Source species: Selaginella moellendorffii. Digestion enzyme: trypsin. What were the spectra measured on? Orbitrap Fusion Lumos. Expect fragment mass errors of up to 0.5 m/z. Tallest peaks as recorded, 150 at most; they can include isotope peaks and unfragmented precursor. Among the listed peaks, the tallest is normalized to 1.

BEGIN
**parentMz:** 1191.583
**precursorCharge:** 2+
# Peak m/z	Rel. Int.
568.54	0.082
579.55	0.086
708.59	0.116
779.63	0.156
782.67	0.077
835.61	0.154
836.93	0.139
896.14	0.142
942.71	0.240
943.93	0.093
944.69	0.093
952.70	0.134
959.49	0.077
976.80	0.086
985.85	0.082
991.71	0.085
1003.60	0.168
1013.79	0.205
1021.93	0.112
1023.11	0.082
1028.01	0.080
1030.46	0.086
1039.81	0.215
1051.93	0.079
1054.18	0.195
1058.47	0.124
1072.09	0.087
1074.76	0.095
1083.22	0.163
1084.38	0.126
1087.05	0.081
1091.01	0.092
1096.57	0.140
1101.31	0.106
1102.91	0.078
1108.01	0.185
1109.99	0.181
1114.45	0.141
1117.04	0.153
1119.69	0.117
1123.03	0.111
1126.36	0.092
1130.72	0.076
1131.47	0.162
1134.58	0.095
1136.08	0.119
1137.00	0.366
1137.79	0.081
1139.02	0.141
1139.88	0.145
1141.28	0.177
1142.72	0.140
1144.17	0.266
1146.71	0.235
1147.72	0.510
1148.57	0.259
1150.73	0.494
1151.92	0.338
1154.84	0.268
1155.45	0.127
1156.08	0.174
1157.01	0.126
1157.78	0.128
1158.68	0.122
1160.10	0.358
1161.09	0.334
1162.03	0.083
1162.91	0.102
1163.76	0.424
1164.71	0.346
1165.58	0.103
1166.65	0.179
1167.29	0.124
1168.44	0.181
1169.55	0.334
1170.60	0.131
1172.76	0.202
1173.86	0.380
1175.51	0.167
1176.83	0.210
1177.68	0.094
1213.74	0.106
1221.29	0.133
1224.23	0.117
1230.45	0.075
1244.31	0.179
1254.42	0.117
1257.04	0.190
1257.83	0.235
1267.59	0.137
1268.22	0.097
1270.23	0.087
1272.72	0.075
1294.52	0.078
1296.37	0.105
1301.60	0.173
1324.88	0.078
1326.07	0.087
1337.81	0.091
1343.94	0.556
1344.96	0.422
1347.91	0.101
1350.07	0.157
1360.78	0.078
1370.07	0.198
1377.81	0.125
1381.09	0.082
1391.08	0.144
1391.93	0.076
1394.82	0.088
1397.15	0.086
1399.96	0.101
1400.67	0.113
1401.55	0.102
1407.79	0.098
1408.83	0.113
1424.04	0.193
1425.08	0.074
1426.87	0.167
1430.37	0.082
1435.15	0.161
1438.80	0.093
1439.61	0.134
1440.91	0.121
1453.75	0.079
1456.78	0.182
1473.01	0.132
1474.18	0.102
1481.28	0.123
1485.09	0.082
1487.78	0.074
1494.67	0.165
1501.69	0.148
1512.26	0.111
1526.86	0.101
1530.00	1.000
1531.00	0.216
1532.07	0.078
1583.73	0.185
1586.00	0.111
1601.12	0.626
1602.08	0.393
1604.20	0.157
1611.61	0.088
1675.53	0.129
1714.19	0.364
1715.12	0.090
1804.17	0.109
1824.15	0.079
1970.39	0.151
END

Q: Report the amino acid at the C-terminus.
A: Arginine, i.e. R.

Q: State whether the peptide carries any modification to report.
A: No, there is none to report.

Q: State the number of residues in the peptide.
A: It has 21 residues.

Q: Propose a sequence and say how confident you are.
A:
  TPITQQLAGESNEAYAEYQLR (prob. 99%)

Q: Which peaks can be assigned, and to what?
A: y4 (579.55), y5 (708.59), y6 (779.63), y7 (942.71), y8 (1013.79), y9 (1142.72), y11 (1343.94), y12 (1473.01), y13 (1530.00), y14 (1601.12), y15 (1714.19), y17 2+ (985.85), b7 (782.67), b10 (1039.81), b14 (1440.91), b17 (1804.17), y16-H2O (1824.15), b15-H2O (1586.00), y11 isotope (1344.96), y12 isotope (1474.18), y13 isotope (1531.00), y14 isotope (1602.08), y15 isotope (1715.12)

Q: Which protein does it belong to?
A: NAD-dependent epimerase/dehydratase domain-containing protein (SELMODRAFT_228849, D8SGL9), residues 79 to 99 (other genes whose proteins hold it: 1).

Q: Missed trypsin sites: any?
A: Zero missed sites.

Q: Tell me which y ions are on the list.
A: y4, y5, y6, y7, y8, y9, y11, y12, y13, y14, y15 and y17.